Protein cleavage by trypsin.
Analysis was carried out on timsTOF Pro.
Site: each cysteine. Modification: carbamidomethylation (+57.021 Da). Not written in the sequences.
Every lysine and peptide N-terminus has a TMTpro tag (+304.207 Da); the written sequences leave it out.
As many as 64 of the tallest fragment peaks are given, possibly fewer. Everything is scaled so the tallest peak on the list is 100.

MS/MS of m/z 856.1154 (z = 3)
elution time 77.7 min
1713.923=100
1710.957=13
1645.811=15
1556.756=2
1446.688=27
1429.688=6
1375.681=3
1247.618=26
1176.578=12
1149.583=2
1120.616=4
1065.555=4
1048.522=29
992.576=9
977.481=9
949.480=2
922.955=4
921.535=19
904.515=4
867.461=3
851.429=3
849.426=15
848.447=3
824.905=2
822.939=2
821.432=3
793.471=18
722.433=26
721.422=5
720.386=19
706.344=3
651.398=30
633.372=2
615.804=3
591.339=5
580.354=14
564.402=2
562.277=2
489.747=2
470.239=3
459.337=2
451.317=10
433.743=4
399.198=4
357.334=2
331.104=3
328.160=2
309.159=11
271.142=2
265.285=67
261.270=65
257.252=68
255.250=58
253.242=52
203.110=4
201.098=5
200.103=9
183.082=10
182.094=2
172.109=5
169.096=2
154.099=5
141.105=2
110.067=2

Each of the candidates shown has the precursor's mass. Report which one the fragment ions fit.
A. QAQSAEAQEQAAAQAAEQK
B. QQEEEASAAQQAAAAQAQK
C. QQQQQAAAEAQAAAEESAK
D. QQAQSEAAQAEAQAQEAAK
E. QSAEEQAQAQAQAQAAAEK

Candidate E, QSAEEQAQAQAQAQAAAEK. Matches among the b and y ions: 5 for A, 1 for B, 2 for C, 6 for D and 18 for E.

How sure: 0.99
Interpreted peaks:
m/z 328.16: int(QAQ)
m/z 399.20: int(QAQA)
m/z 451.32: y1
m/z 580.35: y2
m/z 591.34: b3
m/z 651.40: y3
m/z 720.39: b4
m/z 722.43: y4
m/z 793.47: y5
m/z 821.43: a5
m/z 849.43: b5
m/z 904.52: y6-NH3
m/z 921.54: y6
m/z 977.48: b6
m/z 992.58: y7
m/z 1048.52: b7
m/z 1120.62: y8
m/z 1176.58: b8
m/z 1247.62: b9
m/z 1375.68: b10
m/z 1429.69: b11-NH3
m/z 1446.69: b11
m/z 1556.76: b12-H2O
m/z 1645.81: b13